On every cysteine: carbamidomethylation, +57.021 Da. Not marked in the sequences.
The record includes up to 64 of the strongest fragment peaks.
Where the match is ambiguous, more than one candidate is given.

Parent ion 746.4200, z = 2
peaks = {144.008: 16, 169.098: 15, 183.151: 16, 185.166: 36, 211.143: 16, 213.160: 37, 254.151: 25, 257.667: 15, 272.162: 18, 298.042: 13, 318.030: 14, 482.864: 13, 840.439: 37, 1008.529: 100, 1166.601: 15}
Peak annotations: 169.098 = internal PA, 183.151 = internal PL-CO, 185.166 = a2, 211.143 = internal PL, 213.160 = b2, 254.151 = internal LGT-H2O, 272.162 = internal LGT, 840.439 = y7, 1008.529 = y9, 1166.601 = y11
Top hit: LVLGTPAPLPCTPR (confidence 90%)
Calculated monoisotopic mass: 1490.8279 Da | Precursor error: -1.7 ppm | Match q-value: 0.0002 | Source protein: Bifunctional protein FolD (folD, P9WG81) | Protein positions: 130-143 | Organism: Mycobacterium tuberculosis

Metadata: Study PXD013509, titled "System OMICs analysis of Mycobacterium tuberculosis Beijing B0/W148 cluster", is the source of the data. Sample source (organism): Mycobacterium tuberculosis. The sample: material: cells; medium: Middlebrook 7H9 with OADC; extract: whole-cell lysate, in-gel trypsin digest. The proteins were cleaved with trypsin. Acquisition was done on Q Exactive.